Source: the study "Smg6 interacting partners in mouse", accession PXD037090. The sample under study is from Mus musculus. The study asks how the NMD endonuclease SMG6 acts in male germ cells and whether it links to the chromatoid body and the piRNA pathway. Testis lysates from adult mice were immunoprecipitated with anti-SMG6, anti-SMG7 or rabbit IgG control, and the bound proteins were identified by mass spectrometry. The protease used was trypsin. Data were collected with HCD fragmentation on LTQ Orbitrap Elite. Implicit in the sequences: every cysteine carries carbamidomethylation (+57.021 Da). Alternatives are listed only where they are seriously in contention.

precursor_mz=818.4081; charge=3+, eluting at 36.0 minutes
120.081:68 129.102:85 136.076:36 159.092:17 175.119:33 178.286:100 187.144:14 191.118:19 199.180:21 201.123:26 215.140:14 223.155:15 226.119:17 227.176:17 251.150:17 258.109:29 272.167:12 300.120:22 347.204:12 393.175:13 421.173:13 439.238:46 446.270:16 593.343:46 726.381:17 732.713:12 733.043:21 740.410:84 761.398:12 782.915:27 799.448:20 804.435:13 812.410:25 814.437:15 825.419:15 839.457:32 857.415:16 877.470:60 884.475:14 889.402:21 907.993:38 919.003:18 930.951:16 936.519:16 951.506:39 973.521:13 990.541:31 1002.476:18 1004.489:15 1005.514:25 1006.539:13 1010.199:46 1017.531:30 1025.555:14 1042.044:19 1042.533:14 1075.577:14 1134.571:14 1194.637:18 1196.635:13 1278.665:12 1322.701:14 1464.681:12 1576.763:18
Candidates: {"AGEYMSHLLEQGFLHFFVTAR": 0.99}
Precursor mass error: +1.1 ppm
Intensity explained: 59%
Cleavages seen: 16 of 20
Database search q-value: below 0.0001
Protein: Coagulation factor XIII A chain (F13a1, Q8BH61)
Residues: 592-612
Precursor neutral mass: 2452.202 Da
What each peak is: imm F = 120.081 | imm Y = 136.076 | y1 = 175.119 | int LL-CO = 199.180 | int VT = 201.123 | int HL-CO = 223.155 | int LL = 227.176 | int HL = 251.150 | b3 = 258.109 | y3 = 347.204 | a4 = 393.175 | b4 = 421.173 | y7²⁺ = 439.238 | y4 = 446.270 | y5 = 593.343 | y12²⁺ = 726.381 | y18³⁺ = 732.713 | y18³⁺ 13C = 733.043 | y6 = 740.410 | y13²⁺ = 782.915 | p-H2O³⁺ = 812.410 | y14²⁺ = 839.457 | b15²⁺ = 857.415 | y7 = 877.470 | b8 = 889.402 | y15²⁺ = 907.993 | b16²⁺ = 930.951 | y16²⁺ = 951.506 | y8-NH3 = 973.521 | y8 = 990.541 | b9 = 1002.476 | b17²⁺ = 1004.489 | y10 = 1194.637 | y11 = 1322.701 | b14 = 1576.763